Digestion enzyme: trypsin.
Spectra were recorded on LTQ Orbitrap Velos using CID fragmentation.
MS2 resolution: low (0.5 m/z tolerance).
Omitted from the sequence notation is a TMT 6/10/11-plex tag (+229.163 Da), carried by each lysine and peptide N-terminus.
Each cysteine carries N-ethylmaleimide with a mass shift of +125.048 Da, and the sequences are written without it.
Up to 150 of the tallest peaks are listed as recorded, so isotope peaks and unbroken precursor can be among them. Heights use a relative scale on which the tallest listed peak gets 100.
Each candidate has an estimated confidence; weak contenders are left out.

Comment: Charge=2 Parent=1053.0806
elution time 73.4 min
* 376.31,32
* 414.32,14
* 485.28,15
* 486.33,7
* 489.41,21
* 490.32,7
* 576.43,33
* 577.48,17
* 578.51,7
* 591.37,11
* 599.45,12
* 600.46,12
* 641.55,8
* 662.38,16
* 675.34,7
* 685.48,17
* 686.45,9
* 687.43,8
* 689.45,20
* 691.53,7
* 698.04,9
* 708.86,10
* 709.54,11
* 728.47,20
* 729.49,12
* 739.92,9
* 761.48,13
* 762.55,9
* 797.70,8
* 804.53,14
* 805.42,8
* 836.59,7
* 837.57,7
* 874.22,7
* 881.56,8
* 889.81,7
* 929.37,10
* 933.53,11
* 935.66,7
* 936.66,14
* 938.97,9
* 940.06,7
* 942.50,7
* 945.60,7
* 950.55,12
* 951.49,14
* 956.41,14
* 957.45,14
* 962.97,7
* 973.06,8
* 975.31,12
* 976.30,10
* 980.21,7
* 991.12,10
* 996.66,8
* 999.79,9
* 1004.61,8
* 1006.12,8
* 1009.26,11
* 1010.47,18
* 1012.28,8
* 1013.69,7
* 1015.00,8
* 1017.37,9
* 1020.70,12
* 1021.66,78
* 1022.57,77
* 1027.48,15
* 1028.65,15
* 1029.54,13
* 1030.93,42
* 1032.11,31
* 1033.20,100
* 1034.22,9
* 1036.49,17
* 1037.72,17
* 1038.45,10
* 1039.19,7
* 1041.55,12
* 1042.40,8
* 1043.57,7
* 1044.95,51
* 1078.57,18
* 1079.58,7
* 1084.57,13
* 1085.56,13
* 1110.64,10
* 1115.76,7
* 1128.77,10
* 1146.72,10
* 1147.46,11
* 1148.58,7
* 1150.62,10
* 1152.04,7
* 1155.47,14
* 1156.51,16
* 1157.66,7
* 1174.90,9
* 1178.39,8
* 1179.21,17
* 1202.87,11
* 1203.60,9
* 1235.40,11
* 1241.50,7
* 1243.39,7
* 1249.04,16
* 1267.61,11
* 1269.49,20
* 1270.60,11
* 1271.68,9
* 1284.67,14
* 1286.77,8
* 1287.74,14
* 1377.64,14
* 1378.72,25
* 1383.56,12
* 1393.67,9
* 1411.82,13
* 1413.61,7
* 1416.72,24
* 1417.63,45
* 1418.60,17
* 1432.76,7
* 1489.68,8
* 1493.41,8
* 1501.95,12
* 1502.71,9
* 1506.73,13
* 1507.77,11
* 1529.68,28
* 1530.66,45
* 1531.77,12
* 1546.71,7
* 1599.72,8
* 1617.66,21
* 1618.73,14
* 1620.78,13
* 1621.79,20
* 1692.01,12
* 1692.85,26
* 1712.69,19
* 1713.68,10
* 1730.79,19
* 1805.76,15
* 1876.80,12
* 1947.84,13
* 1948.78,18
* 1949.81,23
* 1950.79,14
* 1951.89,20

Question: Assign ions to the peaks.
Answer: 376.31 [y1], 489.41 [y2], 576.43 [y3], 836.59 [y5], 950.55 [y6], 1021.66 [y7], 1377.64 [y9], 1506.73 [y10], 1620.78 [y11], 1692.01 [y12], 414.32 [b2], 485.28 [b3], 599.45 [b4], 728.47 [b5], 956.41 [b6], 1084.57 [b7], 1416.72 [b10], 1004.61 [y7-NH3], 837.57 [y12-H2O^2], 689.45 [y4 or y9^2], 1044.95 [precursor-NH3^2], 490.32 [y2 13C], 729.49 [b5 13C], 1507.77 [y10 13C]

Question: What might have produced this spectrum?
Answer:
- AIANECQANFISIK [0.99]

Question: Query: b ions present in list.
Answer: b2, b3, b4, b5, b6, b7 and b10.

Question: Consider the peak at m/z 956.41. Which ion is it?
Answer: The signal at m/z 956.41 corresponds to b6, namely the first 6 residues (AIANEC), charge 1+.

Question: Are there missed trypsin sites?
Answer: Missed cleavages: none.